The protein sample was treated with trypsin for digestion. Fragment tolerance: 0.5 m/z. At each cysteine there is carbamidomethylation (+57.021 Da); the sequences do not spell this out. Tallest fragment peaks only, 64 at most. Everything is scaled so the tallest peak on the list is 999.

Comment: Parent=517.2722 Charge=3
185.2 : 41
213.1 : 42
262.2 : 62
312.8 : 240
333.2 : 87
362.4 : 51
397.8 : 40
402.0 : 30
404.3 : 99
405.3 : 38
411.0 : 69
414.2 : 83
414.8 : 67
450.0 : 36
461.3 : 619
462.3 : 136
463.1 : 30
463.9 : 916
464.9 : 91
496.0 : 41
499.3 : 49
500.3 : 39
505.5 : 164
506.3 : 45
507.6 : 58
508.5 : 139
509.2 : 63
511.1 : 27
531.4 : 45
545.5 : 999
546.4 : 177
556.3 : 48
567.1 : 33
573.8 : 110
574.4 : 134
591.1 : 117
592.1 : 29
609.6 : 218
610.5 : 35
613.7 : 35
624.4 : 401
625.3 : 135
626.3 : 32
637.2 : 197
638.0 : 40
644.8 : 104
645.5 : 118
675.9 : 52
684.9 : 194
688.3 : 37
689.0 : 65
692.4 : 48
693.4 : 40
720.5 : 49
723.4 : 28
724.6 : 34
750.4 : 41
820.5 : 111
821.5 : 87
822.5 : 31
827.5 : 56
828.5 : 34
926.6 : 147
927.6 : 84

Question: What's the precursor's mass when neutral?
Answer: The m/z less the proton mass (1.00728), all multiplied by 3, is 1548.795 Da.

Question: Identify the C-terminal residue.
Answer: Arginine, written R.

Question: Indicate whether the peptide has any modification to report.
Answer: Modifications to report: none.

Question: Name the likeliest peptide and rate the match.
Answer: YRPLPEAVYGAASR
P(correct): 0.99
Runners-up: none

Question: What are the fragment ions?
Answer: y2 at 262.2, y6++ at 312.8, y3 at 333.2, y7++ at 362.4, y8++ at 397.8, y4 at 404.3, b7++ at 414.2, y5 at 461.3, b8++ at 463.9, b9++ at 545.5, b10++ at 573.8, b11++ at 609.6, y6 at 624.4, y6 M+1 at 625.3, b12++ at 644.8, y13-H2O++ at 684.9, y7 at 723.4, b7 at 827.5, b7 M+1 at 828.5, b8 at 926.6, b8 M+1 at 927.6